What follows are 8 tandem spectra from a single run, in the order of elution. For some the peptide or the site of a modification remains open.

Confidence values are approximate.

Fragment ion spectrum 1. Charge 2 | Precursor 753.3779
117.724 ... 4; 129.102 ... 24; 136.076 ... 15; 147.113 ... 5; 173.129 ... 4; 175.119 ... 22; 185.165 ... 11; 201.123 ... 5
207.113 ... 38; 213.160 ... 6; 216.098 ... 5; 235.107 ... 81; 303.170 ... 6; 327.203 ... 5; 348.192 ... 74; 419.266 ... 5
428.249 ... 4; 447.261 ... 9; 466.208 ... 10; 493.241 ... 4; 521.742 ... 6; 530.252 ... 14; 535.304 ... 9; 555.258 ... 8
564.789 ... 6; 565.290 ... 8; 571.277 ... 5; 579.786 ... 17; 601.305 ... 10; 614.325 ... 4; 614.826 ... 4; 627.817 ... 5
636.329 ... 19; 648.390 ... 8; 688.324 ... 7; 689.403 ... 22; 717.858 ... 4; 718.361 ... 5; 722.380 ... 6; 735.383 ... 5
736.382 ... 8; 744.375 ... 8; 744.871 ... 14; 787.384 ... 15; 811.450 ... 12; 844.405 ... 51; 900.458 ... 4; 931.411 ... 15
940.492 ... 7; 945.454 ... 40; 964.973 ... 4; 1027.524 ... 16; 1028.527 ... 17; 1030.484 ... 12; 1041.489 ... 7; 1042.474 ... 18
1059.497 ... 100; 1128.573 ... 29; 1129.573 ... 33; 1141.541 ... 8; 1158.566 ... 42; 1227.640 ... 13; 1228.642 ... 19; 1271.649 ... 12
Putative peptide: AYLVNTGWN(-17.03)GSGKR
Estimated confidence: 0.65
Annotation:
117.724 ... 4 (unknown); 129.102 ... 24 (unknown); 136.076 ... 15 (Y immonium); 147.113 ... 5 (unknown); 173.129 ... 4 (unknown); 175.119 ... 22 (y1); 185.165 ... 11 (LV-CO internal); 201.123 ... 5 (unknown)
207.113 ... 38 (a2); 213.160 ... 6 (LV internal); 216.098 ... 5 (NT internal); 235.107 ... 81 (b2); 303.170 ... 6 (unknown); 327.203 ... 5 (LVN internal); 348.192 ... 74 (b3); 419.266 ... 5 (a4)
428.249 ... 4 (LVNT internal); 447.261 ... 9 (b4); 466.208 ... 10 (unknown); 493.241 ... 4 (unknown); 521.742 ... 6 (y10-NH3²⁺); 530.252 ... 14 (y10²⁺); 535.304 ... 9 (unknown); 555.258 ... 8 (unknown)
564.789 ... 6 (unknown); 565.290 ... 8 (unknown); 571.277 ... 5 (y11-NH3²⁺); 579.786 ... 17 (y11²⁺); 601.305 ... 10 (y6); 614.325 ... 4 (unknown); 614.826 ... 4 (unknown); 627.817 ... 5 (y12-NH3²⁺)
636.329 ... 19 (y12²⁺); 648.390 ... 8 (unknown); 688.324 ... 7 (unknown); 689.403 ... 22 (unknown); 717.858 ... 4 (y13²⁺); 718.361 ... 5 (y13²⁺ iso1); 722.380 ... 6 (unknown); 735.383 ... 5 (unknown)
736.382 ... 8 (unknown); 744.375 ... 8 (prec-H2O²⁺); 744.871 ... 14 (prec-NH3²⁺); 787.384 ... 15 (y7); 811.450 ... 12 (unknown); 844.405 ... 51 (y8); 900.458 ... 4 (unknown); 931.411 ... 15 (unknown)
940.492 ... 7 (unknown); 945.454 ... 40 (y9); 964.973 ... 4 (unknown); 1027.524 ... 16 (unknown); 1028.527 ... 17 (unknown); 1030.484 ... 12 (unknown); 1041.489 ... 7 (unknown); 1042.474 ... 18 (unknown)
1059.497 ... 100 (b10); 1128.573 ... 29 (unknown); 1129.573 ... 33 (unknown); 1141.541 ... 8 (y11-NH3); 1158.566 ... 42 (y11); 1227.640 ... 13 (unknown); 1228.642 ... 19 (unknown); 1271.649 ... 12 (y12)

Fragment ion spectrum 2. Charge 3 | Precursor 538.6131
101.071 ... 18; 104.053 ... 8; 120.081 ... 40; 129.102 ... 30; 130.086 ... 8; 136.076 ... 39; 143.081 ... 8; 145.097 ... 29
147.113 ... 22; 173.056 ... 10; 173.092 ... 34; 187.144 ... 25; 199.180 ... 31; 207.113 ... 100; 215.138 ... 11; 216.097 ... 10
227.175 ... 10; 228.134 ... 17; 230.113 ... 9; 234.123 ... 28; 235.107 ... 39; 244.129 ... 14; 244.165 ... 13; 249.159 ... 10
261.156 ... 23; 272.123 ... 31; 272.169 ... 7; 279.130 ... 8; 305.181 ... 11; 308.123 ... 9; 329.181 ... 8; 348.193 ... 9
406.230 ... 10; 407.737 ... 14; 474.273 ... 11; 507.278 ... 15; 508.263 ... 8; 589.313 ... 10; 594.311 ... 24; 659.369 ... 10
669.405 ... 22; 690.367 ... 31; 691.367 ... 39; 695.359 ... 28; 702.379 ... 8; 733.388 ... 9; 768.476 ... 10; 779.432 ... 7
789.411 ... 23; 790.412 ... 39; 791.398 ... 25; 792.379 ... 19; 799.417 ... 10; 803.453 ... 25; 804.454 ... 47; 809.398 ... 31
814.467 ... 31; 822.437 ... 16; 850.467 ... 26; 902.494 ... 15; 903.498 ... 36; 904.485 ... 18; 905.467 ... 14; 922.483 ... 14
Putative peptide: SFLNTQLNTSTTGTK with an M+1 precursor
Estimated confidence: 0.98
Elemental formula: C68H113N19O26
Annotation:
101.071 ... 18 (Q immonium); 104.053 ... 8 (unknown); 120.081 ... 40 (F immonium); 129.102 ... 30 (y1-H2O); 130.086 ... 8 (y1-NH3); 136.076 ... 39 (unknown); 143.081 ... 8 (unknown); 145.097 ... 29 (unknown)
147.113 ... 22 (y1); 173.056 ... 10 (unknown); 173.092 ... 34 (unknown); 187.144 ... 25 (unknown); 199.180 ... 31 (unknown); 207.113 ... 100 (a2); 215.138 ... 11 (unknown); 216.097 ... 10 (unknown)
227.175 ... 10 (unknown); 228.134 ... 17 (unknown); 230.113 ... 9 (unknown); 234.123 ... 28 (unknown); 235.107 ... 39 (b2); 244.129 ... 14 (unknown); 244.165 ... 13 (unknown); 249.159 ... 10 (unknown)
261.156 ... 23 (unknown); 272.123 ... 31 (unknown); 272.169 ... 7 (unknown); 279.130 ... 8 (unknown); 305.181 ... 11 (y3); 308.123 ... 9 (unknown); 329.181 ... 8 (LNT internal); 348.193 ... 9 (b3)
406.230 ... 10 (y4); 407.737 ... 14 (unknown); 474.273 ... 11 (unknown); 507.278 ... 15 (y5); 508.263 ... 8 (unknown); 589.313 ... 10 (unknown); 594.311 ... 24 (y6); 659.369 ... 10 (unknown)
669.405 ... 22 (unknown); 690.367 ... 31 (unknown); 691.367 ... 39 (unknown); 695.359 ... 28 (y7); 702.379 ... 8 (unknown); 733.388 ... 9 (unknown); 768.476 ... 10 (unknown); 779.432 ... 7 (unknown)
789.411 ... 23 (unknown); 790.412 ... 39 (unknown); 791.398 ... 25 (y8-H2O); 792.379 ... 19 (y8-NH3); 799.417 ... 10 (unknown); 803.453 ... 25 (unknown); 804.454 ... 47 (unknown); 809.398 ... 31 (y8)
814.467 ... 31 (unknown); 822.437 ... 16 (unknown); 850.467 ... 26 (unknown); 902.494 ... 15 (unknown); 903.498 ... 36 (unknown); 904.485 ... 18 (y9-H2O); 905.467 ... 14 (y9-NH3); 922.483 ... 14 (y9)

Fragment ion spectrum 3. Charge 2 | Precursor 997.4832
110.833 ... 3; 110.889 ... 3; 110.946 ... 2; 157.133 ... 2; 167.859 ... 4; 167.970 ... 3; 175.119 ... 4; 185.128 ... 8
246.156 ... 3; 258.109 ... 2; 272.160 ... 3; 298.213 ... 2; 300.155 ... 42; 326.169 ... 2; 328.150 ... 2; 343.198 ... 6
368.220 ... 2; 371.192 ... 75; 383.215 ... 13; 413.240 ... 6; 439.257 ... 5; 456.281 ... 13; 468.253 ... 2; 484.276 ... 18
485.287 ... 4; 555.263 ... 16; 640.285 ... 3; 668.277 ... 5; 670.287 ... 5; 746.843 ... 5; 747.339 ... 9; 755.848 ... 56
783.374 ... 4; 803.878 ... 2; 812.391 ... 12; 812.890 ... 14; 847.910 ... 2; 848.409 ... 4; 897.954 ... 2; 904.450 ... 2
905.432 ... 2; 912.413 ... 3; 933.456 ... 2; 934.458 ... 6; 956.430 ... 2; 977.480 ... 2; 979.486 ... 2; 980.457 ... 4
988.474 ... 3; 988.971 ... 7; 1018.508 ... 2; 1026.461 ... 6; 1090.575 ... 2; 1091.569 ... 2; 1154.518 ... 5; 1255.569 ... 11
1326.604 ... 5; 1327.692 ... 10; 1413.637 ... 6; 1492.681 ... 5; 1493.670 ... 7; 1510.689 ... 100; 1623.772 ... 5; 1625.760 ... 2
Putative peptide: ADIALPSATQNELN(+0.98)GDHAR
Estimated confidence: 0.99
Elemental formula: C82H132N26O32
Annotation:
110.833 ... 3 (unknown); 110.889 ... 3 (unknown); 110.946 ... 2 (unknown); 157.133 ... 2 (IA-CO internal); 167.859 ... 4 (unknown); 167.970 ... 3 (unknown); 175.119 ... 4 (y1); 185.128 ... 8 (IA internal)
246.156 ... 3 (y2); 258.109 ... 2 (unknown); 272.160 ... 3 (a3); 298.213 ... 2 (IAL internal); 300.155 ... 42 (b3); 326.169 ... 2 (unknown); 328.150 ... 2 (unknown); 343.198 ... 6 (a4)
368.220 ... 2 (unknown); 371.192 ... 75 (b4); 383.215 ... 13 (y3); 413.240 ... 6 (DIAL internal); 439.257 ... 5 (unknown); 456.281 ... 13 (a5); 468.253 ... 2 (unknown); 484.276 ... 18 (b5)
485.287 ... 4 (unknown); 555.263 ... 16 (y5); 640.285 ... 3 (unknown); 668.277 ... 5 (unknown); 670.287 ... 5 (y6); 746.843 ... 5 (y14-H2O²⁺); 747.339 ... 9 (y14-NH3²⁺); 755.848 ... 56 (y14²⁺)
783.374 ... 4 (y7); 803.878 ... 2 (y15-NH3²⁺); 812.391 ... 12 (y15²⁺); 812.890 ... 14 (y15²⁺ iso1); 847.910 ... 2 (y16²⁺); 848.409 ... 4 (y16²⁺ iso1); 897.954 ... 2 (unknown); 904.450 ... 2 (y17²⁺)
905.432 ... 2 (unknown); 912.413 ... 3 (y8); 933.456 ... 2 (unknown); 934.458 ... 6 (unknown); 956.430 ... 2 (unknown); 977.480 ... 2 (unknown); 979.486 ... 2 (unknown); 980.457 ... 4 (unknown)
988.474 ... 3 (prec-H2O²⁺); 988.971 ... 7 (prec-NH3²⁺); 1018.508 ... 2 (unknown); 1026.461 ... 6 (y9); 1090.575 ... 2 (unknown); 1091.569 ... 2 (unknown); 1154.518 ... 5 (y10); 1255.569 ... 11 (y11)
1326.604 ... 5 (y12); 1327.692 ... 10 (unknown); 1413.637 ... 6 (y13); 1492.681 ... 5 (y14-H2O); 1493.670 ... 7 (y14-NH3); 1510.689 ... 100 (y14); 1623.772 ... 5 (y15); 1625.760 ... 2 (unknown)

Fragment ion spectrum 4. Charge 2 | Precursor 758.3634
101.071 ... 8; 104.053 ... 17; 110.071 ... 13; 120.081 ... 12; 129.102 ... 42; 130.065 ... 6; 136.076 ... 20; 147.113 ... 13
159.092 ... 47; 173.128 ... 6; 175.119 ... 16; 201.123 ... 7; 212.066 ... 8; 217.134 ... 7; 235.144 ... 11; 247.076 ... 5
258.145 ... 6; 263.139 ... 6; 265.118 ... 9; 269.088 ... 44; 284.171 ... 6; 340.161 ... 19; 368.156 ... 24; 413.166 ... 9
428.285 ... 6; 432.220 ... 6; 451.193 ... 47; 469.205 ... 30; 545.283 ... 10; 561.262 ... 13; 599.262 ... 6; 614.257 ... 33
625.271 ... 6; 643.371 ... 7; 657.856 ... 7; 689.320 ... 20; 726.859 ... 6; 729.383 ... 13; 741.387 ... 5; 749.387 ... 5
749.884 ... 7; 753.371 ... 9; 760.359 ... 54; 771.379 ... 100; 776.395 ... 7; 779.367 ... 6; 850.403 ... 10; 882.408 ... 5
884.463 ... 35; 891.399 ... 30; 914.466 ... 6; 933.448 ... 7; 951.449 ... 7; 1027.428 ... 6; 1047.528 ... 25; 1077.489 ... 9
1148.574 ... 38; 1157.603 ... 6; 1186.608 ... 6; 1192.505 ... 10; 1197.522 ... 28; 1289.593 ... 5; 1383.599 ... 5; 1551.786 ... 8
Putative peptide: N(-17.03)NGVTYLPEGGFHK
Estimated confidence: 0.35
Not ruled out: NN(-17.03)GVTYLPEGGFHK [0.35]
Positional isomers that this scan does not fully resolve.
Annotation (top candidate):
101.071 ... 8 (unknown); 104.053 ... 17 (unknown); 110.071 ... 13 (H immonium); 120.081 ... 12 (F immonium); 129.102 ... 42 (y1-H2O); 130.065 ... 6 (unknown); 136.076 ... 20 (Y immonium); 147.113 ... 13 (y1)
159.092 ... 47 (unknown); 173.128 ... 6 (VT-CO internal); 175.119 ... 16 (unknown); 201.123 ... 7 (VT internal); 212.066 ... 8 (b2); 217.134 ... 7 (unknown); 235.144 ... 11 (unknown); 247.076 ... 5 (unknown)
258.145 ... 6 (GVT internal); 263.139 ... 6 (unknown); 265.118 ... 9 (TY internal); 269.088 ... 44 (b3); 284.171 ... 6 (y2); 340.161 ... 19 (a4); 368.156 ... 24 (b4); 413.166 ... 9 (unknown)
428.285 ... 6 (unknown); 432.220 ... 6 (unknown); 451.193 ... 47 (b5-H2O); 469.205 ... 30 (b5); 545.283 ... 10 (y5); 561.262 ... 13 (unknown); 599.262 ... 6 (unknown); 614.257 ... 33 (b6-H2O)
625.271 ... 6 (PEGGFH internal); 643.371 ... 7 (unknown); 657.856 ... 7 (unknown); 689.320 ... 20 (unknown); 726.859 ... 6 (unknown); 729.383 ... 13 (unknown); 741.387 ... 5 (unknown); 749.387 ... 5 (unknown)
749.884 ... 7 (unknown); 753.371 ... 9 (y7-H2O); 760.359 ... 54 (unknown); 771.379 ... 100 (y7); 776.395 ... 7 (unknown); 779.367 ... 6 (unknown); 850.403 ... 10 (unknown); 882.408 ... 5 (unknown)
884.463 ... 35 (y8); 891.399 ... 30 (unknown); 914.466 ... 6 (unknown); 933.448 ... 7 (unknown); 951.449 ... 7 (unknown); 1027.428 ... 6 (unknown); 1047.528 ... 25 (y9); 1077.489 ... 9 (unknown)
1148.574 ... 38 (y10); 1157.603 ... 6 (unknown); 1186.608 ... 6 (unknown); 1192.505 ... 10 (unknown); 1197.522 ... 28 (unknown); 1289.593 ... 5 (unknown); 1383.599 ... 5 (unknown); 1551.786 ... 8 (unknown)

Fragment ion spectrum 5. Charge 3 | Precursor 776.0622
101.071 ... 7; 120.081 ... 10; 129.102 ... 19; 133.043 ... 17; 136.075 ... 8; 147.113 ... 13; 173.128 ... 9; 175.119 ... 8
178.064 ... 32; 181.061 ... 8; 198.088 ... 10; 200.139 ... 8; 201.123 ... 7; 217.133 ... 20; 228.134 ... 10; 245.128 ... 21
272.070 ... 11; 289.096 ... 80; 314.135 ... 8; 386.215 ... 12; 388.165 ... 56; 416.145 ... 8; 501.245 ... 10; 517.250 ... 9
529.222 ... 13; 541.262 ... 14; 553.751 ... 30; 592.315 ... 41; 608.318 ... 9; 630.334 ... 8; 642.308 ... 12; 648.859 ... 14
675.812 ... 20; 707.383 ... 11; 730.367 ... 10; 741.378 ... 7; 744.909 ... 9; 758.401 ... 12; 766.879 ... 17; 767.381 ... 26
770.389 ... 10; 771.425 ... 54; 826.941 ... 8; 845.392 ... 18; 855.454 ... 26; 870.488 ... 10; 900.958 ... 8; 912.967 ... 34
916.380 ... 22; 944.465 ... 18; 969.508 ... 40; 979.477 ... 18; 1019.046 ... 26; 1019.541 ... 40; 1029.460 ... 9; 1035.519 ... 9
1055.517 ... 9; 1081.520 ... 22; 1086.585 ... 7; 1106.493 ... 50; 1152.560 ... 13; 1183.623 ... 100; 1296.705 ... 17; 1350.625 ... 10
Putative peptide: C(+57.02)QVLDGGGEILPSEVPHFSRK with an M+1 precursor
Estimated confidence: 0.99
Elemental formula: C101H161N29O32S
Annotation:
101.071 ... 7 (Q immonium); 120.081 ... 10 (F immonium); 129.102 ... 19 (y1-H2O); 133.043 ... 17 (a1); 136.075 ... 8 (unknown); 147.113 ... 13 (y1); 173.128 ... 9 (unknown); 175.119 ... 8 (unknown)
178.064 ... 32 (unknown); 181.061 ... 8 (unknown); 198.088 ... 10 (unknown); 200.139 ... 8 (QV-CO internal); 201.123 ... 7 (unknown); 217.133 ... 20 (unknown); 228.134 ... 10 (QV internal); 245.128 ... 21 (unknown)
272.070 ... 11 (b2-NH3); 289.096 ... 80 (b2); 314.135 ... 8 (PSE internal); 386.215 ... 12 (y6²⁺); 388.165 ... 56 (b3); 416.145 ... 8 (unknown); 501.245 ... 10 (b4); 517.250 ... 9 (unknown)
529.222 ... 13 (unknown); 541.262 ... 14 (unknown); 553.751 ... 30 (unknown); 592.315 ... 41 (y10²⁺); 608.318 ... 9 (unknown); 630.334 ... 8 (unknown); 642.308 ... 12 (unknown); 648.859 ... 14 (y11²⁺)
675.812 ... 20 (unknown); 707.383 ... 11 (unknown); 730.367 ... 10 (unknown); 741.378 ... 7 (unknown); 744.909 ... 9 (unknown); 758.401 ... 12 (unknown); 766.879 ... 17 (unknown); 767.381 ... 26 (unknown)
770.389 ... 10 (unknown); 771.425 ... 54 (y6); 826.941 ... 8 (y15²⁺); 845.392 ... 18 (unknown); 855.454 ... 26 (y16²⁺); 870.488 ... 10 (y7); 900.958 ... 8 (unknown); 912.967 ... 34 (y17²⁺)
916.380 ... 22 (b9); 944.465 ... 18 (unknown); 969.508 ... 40 (y18²⁺); 979.477 ... 18 (unknown); 1019.046 ... 26 (y19²⁺); 1019.541 ... 40 (y19²⁺ iso1); 1029.460 ... 9 (b10); 1035.519 ... 9 (unknown)
1055.517 ... 9 (unknown); 1081.520 ... 22 (b20-NH3²⁺); 1086.585 ... 7 (y9); 1106.493 ... 50 (unknown); 1152.560 ... 13 (unknown); 1183.623 ... 100 (y10); 1296.705 ... 17 (y11); 1350.625 ... 10 (unknown)

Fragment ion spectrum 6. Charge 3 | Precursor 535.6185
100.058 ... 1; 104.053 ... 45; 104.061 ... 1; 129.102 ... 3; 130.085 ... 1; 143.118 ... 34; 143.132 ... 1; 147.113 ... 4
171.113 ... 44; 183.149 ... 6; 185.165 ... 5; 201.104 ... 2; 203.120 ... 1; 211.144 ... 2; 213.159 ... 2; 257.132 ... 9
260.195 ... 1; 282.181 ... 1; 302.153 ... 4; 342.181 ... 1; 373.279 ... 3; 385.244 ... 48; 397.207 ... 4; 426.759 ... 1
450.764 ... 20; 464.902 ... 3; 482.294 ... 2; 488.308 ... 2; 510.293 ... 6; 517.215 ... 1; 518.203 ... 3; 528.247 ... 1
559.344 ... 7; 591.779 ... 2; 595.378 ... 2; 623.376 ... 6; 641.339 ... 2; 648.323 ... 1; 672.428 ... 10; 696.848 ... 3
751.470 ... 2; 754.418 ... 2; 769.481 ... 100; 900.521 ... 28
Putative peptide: LVPINLVADIC(+57.02)GNGK and a sodium ion in place of a proton (+21.982 Da), position not fixed by the fragments
Estimated confidence: 0.40
Annotation:
100.058 ... 1 (unknown); 104.053 ... 45 (unknown); 104.061 ... 1 (unknown); 129.102 ... 3 (y1-H2O); 130.085 ... 1 (y1-NH3); 143.118 ... 34 (unknown); 143.132 ... 1 (unknown); 147.113 ... 4 (y1)
171.113 ... 44 (unknown); 183.149 ... 6 (unknown); 185.165 ... 5 (a2); 201.104 ... 2 (unknown); 203.120 ... 1 (unknown); 211.144 ... 2 (unknown); 213.159 ... 2 (b2); 257.132 ... 9 (unknown)
260.195 ... 1 (unknown); 282.181 ... 1 (unknown); 302.153 ... 4 (unknown); 342.181 ... 1 (unknown); 373.279 ... 3 (unknown); 385.244 ... 48 (unknown); 397.207 ... 4 (unknown); 426.759 ... 1 (unknown)
450.764 ... 20 (unknown); 464.902 ... 3 (y13³⁺); 482.294 ... 2 (unknown); 488.308 ... 2 (unknown); 510.293 ... 6 (unknown); 517.215 ... 1 (unknown); 518.203 ... 3 (y5-NH3); 528.247 ... 1 (unknown)
559.344 ... 7 (unknown); 591.779 ... 2 (y11²⁺); 595.378 ... 2 (unknown); 623.376 ... 6 (unknown); 641.339 ... 2 (unknown); 648.323 ... 1 (y6); 672.428 ... 10 (unknown); 696.848 ... 3 (y13²⁺)
751.470 ... 2 (unknown); 754.418 ... 2 (unknown); 769.481 ... 100 (unknown); 900.521 ... 28 (unknown)

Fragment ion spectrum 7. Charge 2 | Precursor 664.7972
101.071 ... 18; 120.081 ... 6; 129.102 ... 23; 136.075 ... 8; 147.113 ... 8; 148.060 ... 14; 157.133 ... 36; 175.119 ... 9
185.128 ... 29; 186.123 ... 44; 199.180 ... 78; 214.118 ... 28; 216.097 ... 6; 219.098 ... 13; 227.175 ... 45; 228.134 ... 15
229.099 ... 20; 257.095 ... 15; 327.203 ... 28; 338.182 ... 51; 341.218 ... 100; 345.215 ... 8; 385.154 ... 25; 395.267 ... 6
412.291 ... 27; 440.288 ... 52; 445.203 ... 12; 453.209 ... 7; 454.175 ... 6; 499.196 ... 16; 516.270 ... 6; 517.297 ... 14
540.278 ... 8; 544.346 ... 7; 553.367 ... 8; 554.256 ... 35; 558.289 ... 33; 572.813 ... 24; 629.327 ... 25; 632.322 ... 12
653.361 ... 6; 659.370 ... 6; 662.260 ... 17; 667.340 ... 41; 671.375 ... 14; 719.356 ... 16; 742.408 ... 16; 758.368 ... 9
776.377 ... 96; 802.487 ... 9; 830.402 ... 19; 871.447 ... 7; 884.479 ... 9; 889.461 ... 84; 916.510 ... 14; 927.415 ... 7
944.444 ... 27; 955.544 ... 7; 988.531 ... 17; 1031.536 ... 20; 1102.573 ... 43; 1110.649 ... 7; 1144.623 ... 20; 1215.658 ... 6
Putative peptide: C(+57.02)LQ(-17.03)NYITDYR
Estimated confidence: 0.55
Annotation:
101.071 ... 18 (unknown); 120.081 ... 6 (unknown); 129.102 ... 23 (unknown); 136.075 ... 8 (Y immonium); 147.113 ... 8 (unknown); 148.060 ... 14 (unknown); 157.133 ... 36 (unknown); 175.119 ... 9 (y1)
185.128 ... 29 (unknown); 186.123 ... 44 (unknown); 199.180 ... 78 (unknown); 214.118 ... 28 (unknown); 216.097 ... 6 (unknown); 219.098 ... 13 (unknown); 227.175 ... 45 (unknown); 228.134 ... 15 (unknown)
229.099 ... 20 (unknown); 257.095 ... 15 (unknown); 327.203 ... 28 (unknown); 338.182 ... 51 (y2); 341.218 ... 100 (unknown); 345.215 ... 8 (unknown); 385.154 ... 25 (b3); 395.267 ... 6 (unknown)
412.291 ... 27 (unknown); 440.288 ... 52 (unknown); 445.203 ... 12 (unknown); 453.209 ... 7 (y3); 454.175 ... 6 (unknown); 499.196 ... 16 (b4); 516.270 ... 6 (unknown); 517.297 ... 14 (unknown)
540.278 ... 8 (unknown); 544.346 ... 7 (unknown); 553.367 ... 8 (unknown); 554.256 ... 35 (y4); 558.289 ... 33 (unknown); 572.813 ... 24 (unknown); 629.327 ... 25 (unknown); 632.322 ... 12 (unknown)
653.361 ... 6 (unknown); 659.370 ... 6 (unknown); 662.260 ... 17 (b5); 667.340 ... 41 (y5); 671.375 ... 14 (unknown); 719.356 ... 16 (unknown); 742.408 ... 16 (unknown); 758.368 ... 9 (unknown)
776.377 ... 96 (unknown); 802.487 ... 9 (unknown); 830.402 ... 19 (y6); 871.447 ... 7 (unknown); 884.479 ... 9 (unknown); 889.461 ... 84 (unknown); 916.510 ... 14 (unknown); 927.415 ... 7 (y7-NH3)
944.444 ... 27 (y7); 955.544 ... 7 (unknown); 988.531 ... 17 (unknown); 1031.536 ... 20 (unknown); 1102.573 ... 43 (unknown); 1110.649 ... 7 (unknown); 1144.623 ... 20 (unknown); 1215.658 ... 6 (unknown)

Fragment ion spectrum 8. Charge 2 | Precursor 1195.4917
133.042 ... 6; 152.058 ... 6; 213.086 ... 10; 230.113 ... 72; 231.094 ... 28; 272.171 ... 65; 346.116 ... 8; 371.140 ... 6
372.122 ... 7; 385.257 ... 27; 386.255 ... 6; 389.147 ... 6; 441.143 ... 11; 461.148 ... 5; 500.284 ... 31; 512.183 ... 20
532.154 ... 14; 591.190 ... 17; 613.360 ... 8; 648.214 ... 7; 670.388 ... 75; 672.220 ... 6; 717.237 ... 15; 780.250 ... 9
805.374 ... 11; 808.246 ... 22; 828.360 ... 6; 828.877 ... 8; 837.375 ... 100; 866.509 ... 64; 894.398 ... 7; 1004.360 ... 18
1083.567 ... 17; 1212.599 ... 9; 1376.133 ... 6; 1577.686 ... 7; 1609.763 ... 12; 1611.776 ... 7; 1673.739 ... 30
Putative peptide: C(+39.99)LDC(+57.02)ANPGC(+57.02)M(+15.99)EGC(+57.02)PVGIDIPR
Estimated confidence: 0.70
Annotation:
133.042 ... 6 (C(cam) immonium); 152.058 ... 6 (unknown); 213.086 ... 10 (unknown); 230.113 ... 72 (unknown); 231.094 ... 28 (unknown); 272.171 ... 65 (y2); 346.116 ... 8 (C(+57.02)AN internal); 371.140 ... 6 (unknown)
372.122 ... 7 (b3); 385.257 ... 27 (y3); 386.255 ... 6 (unknown); 389.147 ... 6 (LDC(+57.02) internal); 441.143 ... 11 (unknown); 461.148 ... 5 (DC(+57.02)AN internal); 500.284 ... 31 (y4); 512.183 ... 20 (unknown)
532.154 ... 14 (b4); 591.190 ... 17 (PGC(+57.02)M(+15.99)E internal); 613.360 ... 8 (y5); 648.214 ... 7 (PGC(+57.02)M(+15.99)EG internal); 670.388 ... 75 (y6); 672.220 ... 6 (unknown); 717.237 ... 15 (b6); 780.250 ... 9 (unknown)
805.374 ... 11 (y15-CH4SO²⁺); 808.246 ... 22 (unknown); 828.360 ... 6 (y15-H2O²⁺); 828.877 ... 8 (unknown); 837.375 ... 100 (y15²⁺); 866.509 ... 64 (y8); 894.398 ... 7 (y16²⁺); 1004.360 ... 18 (unknown)
1083.567 ... 17 (y10); 1212.599 ... 9 (y11); 1376.133 ... 6 (unknown); 1577.686 ... 7 (unknown); 1609.763 ... 12 (unknown); 1611.776 ... 7 (unknown); 1673.739 ... 30 (y15)

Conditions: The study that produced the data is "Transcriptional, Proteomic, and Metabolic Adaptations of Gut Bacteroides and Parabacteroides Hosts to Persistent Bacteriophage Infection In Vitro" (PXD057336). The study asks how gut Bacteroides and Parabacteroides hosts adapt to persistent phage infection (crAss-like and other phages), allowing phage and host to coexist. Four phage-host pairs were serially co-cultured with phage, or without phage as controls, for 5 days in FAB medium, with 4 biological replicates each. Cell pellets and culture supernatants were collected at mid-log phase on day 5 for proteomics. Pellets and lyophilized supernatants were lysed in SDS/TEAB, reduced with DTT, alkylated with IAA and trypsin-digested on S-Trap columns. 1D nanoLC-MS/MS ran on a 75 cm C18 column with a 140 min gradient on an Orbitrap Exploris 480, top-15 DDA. Peptides were produced with trypsin as the protease. Fragment spectra were generated by HCD and measured on Orbitrap Exploris 480.